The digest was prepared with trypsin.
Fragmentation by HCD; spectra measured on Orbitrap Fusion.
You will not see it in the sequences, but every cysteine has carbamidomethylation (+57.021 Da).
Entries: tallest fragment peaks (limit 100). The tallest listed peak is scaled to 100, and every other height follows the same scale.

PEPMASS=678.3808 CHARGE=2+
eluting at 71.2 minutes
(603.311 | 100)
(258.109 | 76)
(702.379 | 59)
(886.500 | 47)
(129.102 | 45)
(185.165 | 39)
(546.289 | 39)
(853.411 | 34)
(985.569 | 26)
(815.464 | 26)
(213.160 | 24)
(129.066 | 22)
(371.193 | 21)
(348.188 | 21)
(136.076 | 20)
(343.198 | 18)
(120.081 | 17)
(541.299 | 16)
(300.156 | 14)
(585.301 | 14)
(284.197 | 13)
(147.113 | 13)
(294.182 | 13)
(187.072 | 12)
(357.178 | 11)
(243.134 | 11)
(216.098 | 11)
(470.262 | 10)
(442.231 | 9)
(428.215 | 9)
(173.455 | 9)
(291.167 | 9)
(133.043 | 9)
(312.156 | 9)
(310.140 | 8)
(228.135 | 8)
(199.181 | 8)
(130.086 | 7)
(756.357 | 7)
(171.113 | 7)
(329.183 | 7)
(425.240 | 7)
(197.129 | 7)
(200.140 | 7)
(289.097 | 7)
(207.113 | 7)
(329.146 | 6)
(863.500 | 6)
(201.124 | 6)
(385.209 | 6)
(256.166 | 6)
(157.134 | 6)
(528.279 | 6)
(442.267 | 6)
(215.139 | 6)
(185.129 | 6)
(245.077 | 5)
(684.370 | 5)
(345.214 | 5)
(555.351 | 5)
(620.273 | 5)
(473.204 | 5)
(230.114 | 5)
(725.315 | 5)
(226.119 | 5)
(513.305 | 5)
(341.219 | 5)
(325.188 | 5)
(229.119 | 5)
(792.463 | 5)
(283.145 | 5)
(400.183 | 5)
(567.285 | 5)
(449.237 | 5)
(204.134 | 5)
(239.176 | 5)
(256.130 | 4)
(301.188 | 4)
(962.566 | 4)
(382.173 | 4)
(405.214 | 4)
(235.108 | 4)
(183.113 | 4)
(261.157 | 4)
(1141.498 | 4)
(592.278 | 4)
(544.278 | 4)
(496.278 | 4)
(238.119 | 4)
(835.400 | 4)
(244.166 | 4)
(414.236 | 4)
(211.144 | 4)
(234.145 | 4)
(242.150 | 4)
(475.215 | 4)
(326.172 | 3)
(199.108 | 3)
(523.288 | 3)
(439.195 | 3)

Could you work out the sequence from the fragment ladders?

A precursor at m/z 678.3808 with charge 2+ means a neutral mass of 1354.747 Da.

With water plus a proton (19.018) as the starting point, the y ladder from the C-terminus reads:
y1 147.113: +128.095 = K
y2 204.134: +57.021 = G
y3 291.167: +87.033 = S
y4 348.188: +57.021 = G
y5 449.237: +101.049 = T
y6 546.289: +97.052 = P
y7 603.311: +57.022 = G
y8 702.379: +99.068 = V
y9 815.464: +113.085 = L/I
y10 886.500: +71.036 = A
y11 985.569: +99.069 = V
What is left from the last y ion to MH+: 370.19 = a stretch of undetermined residues

The b series goes from the N-terminus, and its starting value is a proton (1.007):
b? 129.066: +128.059 = tentatively Q, or A + G, order unknown
b? 258.109: +129.043 = E
b? 371.193: +113.084 = L/I
b? 470.262: +99.069 = V
b? 541.299: +71.037 = A

Combined: [128.059 Da]ELVALVGPTGSGK. These steps give only the mass of each gap. L stands for leucine or isoleucine, which have the same mass.

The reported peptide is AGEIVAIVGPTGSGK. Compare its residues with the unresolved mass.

AG accounts for the 128.059 gap (calc. 128.059).
Peptide mass: 1354.746 Da (calculated).

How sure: 0.99
Peak identities: 129.07 b2 | 129.10 y1-H2O | 130.09 y1-NH3 | 147.11 y1 | 157.13 internal AI-CO | 171.11 internal VA | 185.13 internal AI | 185.17 internal IV-CO | 187.07 internal GE | 199.11 internal PT | 204.13 y2 | 213.16 internal IV | 215.14 internal EI-CO | 230.11 a3 | 238.12 internal GPT-H2O | 243.13 internal EI | 256.13 internal GPT | 258.11 b3 | 284.20 internal IVA | 291.17 y3 | 300.16 internal GEI | 341.22 internal AIVG | 343.20 a4 | 348.19 y4 | 371.19 b4 | 400.18 internal PTGSG | 442.27 a5 | 449.24 y5 | 470.26 b5 | 513.31 a6 | 523.29 b6-H2O | 528.28 y6-H2O | 541.30 b6 | 546.29 y6 | 585.30 y7-H2O | 603.31 y7 | 684.37 y8-H2O | 702.38 y8 | 792.46 b9-H2O | 815.46 y9 | 886.50 y10 | 985.57 y11